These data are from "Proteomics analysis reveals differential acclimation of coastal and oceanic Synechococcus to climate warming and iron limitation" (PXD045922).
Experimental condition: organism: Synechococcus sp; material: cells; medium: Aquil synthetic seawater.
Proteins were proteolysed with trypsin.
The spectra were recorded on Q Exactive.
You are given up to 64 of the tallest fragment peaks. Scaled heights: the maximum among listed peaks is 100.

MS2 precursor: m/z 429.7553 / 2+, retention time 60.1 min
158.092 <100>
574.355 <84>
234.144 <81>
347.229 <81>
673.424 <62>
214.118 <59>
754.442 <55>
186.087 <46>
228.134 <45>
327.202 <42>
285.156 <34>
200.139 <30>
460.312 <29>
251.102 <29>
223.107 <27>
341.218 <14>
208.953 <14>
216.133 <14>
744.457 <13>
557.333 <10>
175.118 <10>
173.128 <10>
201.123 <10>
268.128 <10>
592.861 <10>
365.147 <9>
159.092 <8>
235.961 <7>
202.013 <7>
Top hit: NAVNILSK - low; NAVNLLSK - low
Leucine and isoleucine cannot be told apart here.
Neutral mass: 857.496 Da
Peak annotations (first sequence):
158.092 <100> a2
574.355 <84> y5
234.144 <81> y2
347.229 <81> y3
673.424 <62> y6
214.118 <59> int(VN)
754.442 <55> none
186.087 <46> b2
228.134 <45> int(NI)
327.202 <42> int(VNI)
285.156 <34> b3
200.139 <30> int(NI-CO)
460.312 <29> y4
251.102 <29> none
223.107 <27> none
341.218 <14> int(NIL)
208.953 <14> none
216.133 <14> y2-H2O
744.457 <13> y7
557.333 <10> y5-NH3
175.118 <10> none
173.128 <10> int(LS-CO)
201.123 <10> int(LS)
268.128 <10> b3-NH3
592.861 <10> none
365.147 <9> none
159.092 <8> none
235.961 <7> none
202.013 <7> none